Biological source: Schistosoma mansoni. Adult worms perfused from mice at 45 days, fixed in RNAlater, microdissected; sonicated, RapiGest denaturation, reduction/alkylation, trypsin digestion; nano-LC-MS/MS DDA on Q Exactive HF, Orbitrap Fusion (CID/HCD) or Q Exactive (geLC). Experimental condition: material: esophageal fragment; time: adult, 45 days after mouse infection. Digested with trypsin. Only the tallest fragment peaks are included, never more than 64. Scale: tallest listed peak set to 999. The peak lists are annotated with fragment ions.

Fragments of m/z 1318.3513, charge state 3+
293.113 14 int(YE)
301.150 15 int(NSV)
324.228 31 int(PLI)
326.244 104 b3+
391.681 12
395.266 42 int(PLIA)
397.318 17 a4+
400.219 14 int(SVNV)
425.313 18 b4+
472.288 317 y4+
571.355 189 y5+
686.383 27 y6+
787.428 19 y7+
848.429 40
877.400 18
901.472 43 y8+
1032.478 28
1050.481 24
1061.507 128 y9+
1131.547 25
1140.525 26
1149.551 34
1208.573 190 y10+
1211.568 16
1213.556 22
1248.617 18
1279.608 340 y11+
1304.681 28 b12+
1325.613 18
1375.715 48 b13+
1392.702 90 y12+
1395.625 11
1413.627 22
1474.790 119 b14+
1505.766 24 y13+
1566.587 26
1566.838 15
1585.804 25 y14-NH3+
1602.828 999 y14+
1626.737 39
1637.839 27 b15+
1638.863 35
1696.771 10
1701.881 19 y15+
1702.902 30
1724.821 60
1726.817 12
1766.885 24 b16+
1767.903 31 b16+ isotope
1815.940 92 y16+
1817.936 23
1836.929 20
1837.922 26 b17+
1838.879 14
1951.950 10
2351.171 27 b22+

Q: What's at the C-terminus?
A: Arginine, written R.

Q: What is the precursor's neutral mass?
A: 3952.032 Da, found by subtracting 1.00728 from the m/z and multiplying the difference by 3.

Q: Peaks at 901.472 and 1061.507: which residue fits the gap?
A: Gap 160.035: cysteine (C) with carbamidomethylation, residue mass 160.031.

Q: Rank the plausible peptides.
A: LLVVSDPLSDHQAVYEANSVNVPLIAFC[+57.0215]NTDVPLSR
Assignment confidence: good